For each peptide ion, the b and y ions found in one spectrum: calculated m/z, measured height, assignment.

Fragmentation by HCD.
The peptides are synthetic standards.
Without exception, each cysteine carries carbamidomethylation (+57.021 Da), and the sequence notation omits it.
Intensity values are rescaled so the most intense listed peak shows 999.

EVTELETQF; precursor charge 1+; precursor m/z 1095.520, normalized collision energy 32
229.118 511 b2
294.145 708 y2
330.166 546 b3
459.209 999 b4
572.293 611 b5

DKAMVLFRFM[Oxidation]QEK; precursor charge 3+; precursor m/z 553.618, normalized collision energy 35
147.113 444 y1
244.129 276 b2
276.155 116 y2
315.166 216 b3
404.214 47 y3
446.207 70 b4
481.268 30 b8 2+
501.247 60 y7 2+
545.275 54 b5
557.789 184 y8 2+
607.324 307 y9 2+
628.320 31 b10 2+
658.359 45 b6
672.844 489 y10 2+
698.318 28 y5
708.362 999 y11 2+
1001.487 67 y7
1114.571 69 y8
1213.640 26 y9

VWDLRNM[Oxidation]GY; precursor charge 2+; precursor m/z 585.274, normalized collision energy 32
182.081 107 y1
239.103 59 y2
286.155 198 b2
386.138 18 y3
392.709 4 b6 2+
401.182 91 b3
466.226 5 b7 2+
500.181 13 y4
535.740 51 y8 2+
656.282 102 y5
670.367 34 b5
769.366 314 y6
784.410 37 b6
884.393 999 y7
931.445 31 b7
988.467 36 b8
1070.472 247 y8

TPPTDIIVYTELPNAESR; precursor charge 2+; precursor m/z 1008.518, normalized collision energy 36
175.119 233 y1
199.108 326 b2
262.151 180 y2
296.160 323 b3
512.235 166 b5
625.319 213 b6
673.326 676 y6
786.410 643 y7
915.453 153 y8
957.994 187 y17 2+
1016.501 508 y9
1179.564 999 y10
1278.632 979 y11
1391.717 880 y12
1504.801 277 y13
1619.828 282 y14
1817.928 615 y16

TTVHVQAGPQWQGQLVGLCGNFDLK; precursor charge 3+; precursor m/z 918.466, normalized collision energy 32
147.113 287 y1
203.103 97 b2
260.197 199 y2
375.224 97 y3
439.230 214 b4
522.292 134 y4
538.298 283 b5
603.307 195 b11 2+
666.357 300 b6
667.336 89 b12 2+
693.357 307 y6
737.394 255 b7
794.416 190 b8
853.387 433 y7
966.471 170 y8
1019.527 538 b10
1023.493 999 y9
1122.561 516 y10
1205.606 191 b11
1235.645 185 y11
1333.665 94 b12
1420.725 150 y13

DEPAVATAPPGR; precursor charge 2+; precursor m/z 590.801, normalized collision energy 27
175.119 12 y1
232.140 4 y2
245.077 114 b2
329.193 22 y3
342.130 106 b3
384.722 10 y8 2+
413.167 273 b4
426.246 818 y4
468.767 983 y10 2+
497.283 276 y5
512.235 201 b5
533.288 4 y11 2+
583.272 90 b6
598.331 543 y6
669.368 999 y7
684.320 43 b7
755.357 67 b8
768.436 320 y8
839.473 105 y9
936.526 172 y10

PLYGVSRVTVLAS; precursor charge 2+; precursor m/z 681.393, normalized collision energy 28
106.050 64 y1
177.087 283 y2
211.144 999 b2
290.171 143 y3
374.207 244 b3
387.219 23 b7 2+
389.239 38 y4
431.229 125 b4
436.753 80 b8 2+
487.277 669 b9 2+
490.287 22 y5
530.297 112 b5
536.811 972 b10 2+
576.325 13 y11 2+
589.356 7 y6
593.353 853 b11 2+
617.329 22 b6
628.872 416 b12 2+
745.457 34 y7
773.430 51 b7
832.489 220 y8
872.499 90 b8
931.557 82 y9
973.547 195 b9
988.579 419 y10
1072.615 598 b10
1151.642 913 y11
1185.699 269 b11
1256.736 26 b12
1264.726 144 y12

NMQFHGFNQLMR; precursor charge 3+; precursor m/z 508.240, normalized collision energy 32
175.119 378 y1
246.091 100 b2
306.159 462 y2
374.149 34 b3
419.243 364 y3
501.751 719 y8 2+
547.302 222 y4
575.285 204 y9 2+
639.314 57 y10 2+
661.345 299 y5
704.834 126 y11 2+
715.298 31 b6
808.413 192 y6
865.435 999 y7
1002.494 323 y8
1149.562 60 y9